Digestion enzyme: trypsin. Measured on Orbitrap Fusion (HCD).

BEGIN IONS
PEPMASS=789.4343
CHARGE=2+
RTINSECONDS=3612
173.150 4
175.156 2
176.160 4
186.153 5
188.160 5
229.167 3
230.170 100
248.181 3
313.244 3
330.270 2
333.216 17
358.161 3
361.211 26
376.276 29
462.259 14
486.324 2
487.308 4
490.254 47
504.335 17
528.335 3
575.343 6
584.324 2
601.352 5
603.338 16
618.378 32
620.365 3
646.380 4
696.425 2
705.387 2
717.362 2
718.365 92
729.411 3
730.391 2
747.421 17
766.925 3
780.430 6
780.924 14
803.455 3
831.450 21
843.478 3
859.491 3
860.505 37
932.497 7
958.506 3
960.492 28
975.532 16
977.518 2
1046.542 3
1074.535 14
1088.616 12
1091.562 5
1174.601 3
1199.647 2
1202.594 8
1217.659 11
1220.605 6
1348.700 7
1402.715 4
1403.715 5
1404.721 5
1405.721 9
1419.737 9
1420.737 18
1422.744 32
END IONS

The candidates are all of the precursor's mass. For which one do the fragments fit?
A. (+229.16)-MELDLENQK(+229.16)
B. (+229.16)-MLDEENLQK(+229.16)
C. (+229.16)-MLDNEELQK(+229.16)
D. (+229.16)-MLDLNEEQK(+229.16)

Answer: A

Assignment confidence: high, 99%
Annotation: {"intact tag": 230.170, "a1": 333.216, "ELD internal": 358.161, "b1": 361.211, "y1": 376.276, "a2": 462.259, "y2-18": 486.324, "y2-17": 487.308, "b2": 490.254, "y2": 504.335, "a3": 575.343, "y3-17": 601.352, "b3": 603.338, "y3": 618.378, "b4": 718.365, "y4-18": 729.411, "y4-17": 730.391, "y4": 747.421, "precursor-18(2+)": 780.430, "precursor-17(2+)": 780.924, "a5": 803.455, "b5": 831.450, "y5-17": 843.478, "y5": 860.505, "a6": 932.497, "y6-17": 958.506, "b6": 960.492, "y6": 975.532, "a7": 1046.542, "b7": 1074.535, "y7": 1088.616, "a8": 1174.601, "y8-18": 1199.647, "b8": 1202.594, "y8": 1217.659}